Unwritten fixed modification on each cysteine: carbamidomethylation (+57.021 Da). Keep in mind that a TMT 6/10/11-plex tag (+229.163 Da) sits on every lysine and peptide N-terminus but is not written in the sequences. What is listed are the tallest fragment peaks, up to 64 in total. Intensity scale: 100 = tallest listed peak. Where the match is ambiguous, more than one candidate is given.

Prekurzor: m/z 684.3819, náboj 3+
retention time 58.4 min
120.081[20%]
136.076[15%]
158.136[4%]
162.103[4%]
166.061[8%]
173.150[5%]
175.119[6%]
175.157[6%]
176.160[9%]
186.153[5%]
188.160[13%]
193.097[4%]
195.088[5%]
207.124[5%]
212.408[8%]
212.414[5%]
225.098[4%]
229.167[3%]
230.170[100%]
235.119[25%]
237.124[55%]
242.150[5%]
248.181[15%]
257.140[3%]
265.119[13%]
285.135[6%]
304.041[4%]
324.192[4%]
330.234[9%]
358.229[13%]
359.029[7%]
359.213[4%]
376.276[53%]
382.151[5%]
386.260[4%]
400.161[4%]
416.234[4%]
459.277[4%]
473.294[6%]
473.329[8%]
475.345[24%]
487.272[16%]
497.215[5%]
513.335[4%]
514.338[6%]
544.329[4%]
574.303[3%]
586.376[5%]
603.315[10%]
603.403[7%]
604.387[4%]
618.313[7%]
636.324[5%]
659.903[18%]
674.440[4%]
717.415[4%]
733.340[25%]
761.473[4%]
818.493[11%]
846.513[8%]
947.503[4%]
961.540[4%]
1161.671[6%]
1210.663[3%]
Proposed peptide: QEMN(+0.98)KDLEEVK, 99%
Modified residues: deamidation on N4
Elemental formula: C80[13C]12H154N17[15N]3O29S
Monoisotopic mass: 2050.1225 Da
Precursor mass error: +0.7 ppm
Source protein: Apolipoprotein A-I (Apoa1, Q00623)
Organism: Mus musculus
Measured neutral mass: 2050.124 Da
Annotated peaks: 230.170 -> tag ion, 330.234 -> a(1), 358.229 -> b(1), 376.276 -> y(1), 459.277 -> a(2), 475.345 -> y(2), 487.272 -> b(2), 586.376 -> y(3)-18, 603.315 -> b(6)^2, 604.387 -> y(3), 618.313 -> b(3), 659.903 -> y(7)^2, 717.415 -> y(8)^2, 733.340 -> b(4), 846.513 -> y(5), 961.540 -> y(6)

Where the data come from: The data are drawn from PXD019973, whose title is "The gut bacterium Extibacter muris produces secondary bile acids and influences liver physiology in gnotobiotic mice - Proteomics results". Material from Mus musculus was analysed. Sample details: material: liver. Proteolysis: trypsin. The instrument used was Q Exactive HF.